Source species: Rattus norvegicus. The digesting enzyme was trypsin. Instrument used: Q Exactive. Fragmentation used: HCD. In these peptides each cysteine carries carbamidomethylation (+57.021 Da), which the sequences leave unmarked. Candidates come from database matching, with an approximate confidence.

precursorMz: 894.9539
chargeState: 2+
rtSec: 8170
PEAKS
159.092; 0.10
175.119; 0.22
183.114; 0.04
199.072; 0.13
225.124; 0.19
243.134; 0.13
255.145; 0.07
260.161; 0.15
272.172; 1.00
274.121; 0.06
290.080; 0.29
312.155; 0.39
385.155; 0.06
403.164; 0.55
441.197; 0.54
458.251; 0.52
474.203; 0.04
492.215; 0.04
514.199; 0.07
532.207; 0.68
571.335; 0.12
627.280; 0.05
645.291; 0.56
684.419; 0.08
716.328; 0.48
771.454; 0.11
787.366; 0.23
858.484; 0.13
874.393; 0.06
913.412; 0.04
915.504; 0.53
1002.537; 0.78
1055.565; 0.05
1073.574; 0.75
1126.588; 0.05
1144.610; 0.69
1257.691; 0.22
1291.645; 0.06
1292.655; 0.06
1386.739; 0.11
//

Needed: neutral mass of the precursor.
1787.893 Da, from (m/z − 1.00728) × 2.

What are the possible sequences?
{"[Acetyl]-SLCELAASGSSLLWPR": "confident"}

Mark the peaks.
| m/z | ion |
|---|---|
| 175.12 | y1 |
| 272.17 | y2 |
| 458.25 | y3 |
| 571.34 | y4 |
| 684.42 | y5 |
| 771.45 | y6 |
| 858.48 | y7 |
| 915.50 | y8 |
| 1002.54 | y9 |
| 1073.57 | y10 |
| 1144.61 | y11 |
| 1257.69 | y12 |
| 1386.74 | y13 |
| 243.13 | b2 |
| 403.16 | b3 |
| 532.21 | b4 |
| 645.29 | b5 |
| 716.33 | b6 |
| 787.37 | b7 |
| 874.39 | b8 |
| 255.15 | y2-NH3 |
| 1055.57 | y10-H2O |
| 225.12 | b2-H2O |
| 385.16 | b3-H2O |
| 514.20 | b4-H2O |
| 627.28 | b5-H2O |
| 913.41 | b9-H2O |
| 274.12 | LC internal |
| 290.08 | CE internal |
| 474.20 | CELA internal |
| 159.09 | imm W |

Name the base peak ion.
At m/z 272.172: y2, corresponding to the last 2 residues (PR), charge 1+.

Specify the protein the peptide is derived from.
Isoamyl acetate-hydrolyzing esterase 1 homolog (Iah1, Q711G3), residues 2 to 17.

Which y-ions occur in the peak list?
y1, y2, y3, y4, y5, y6, y7, y8, y9, y10, y11, y12 and y13.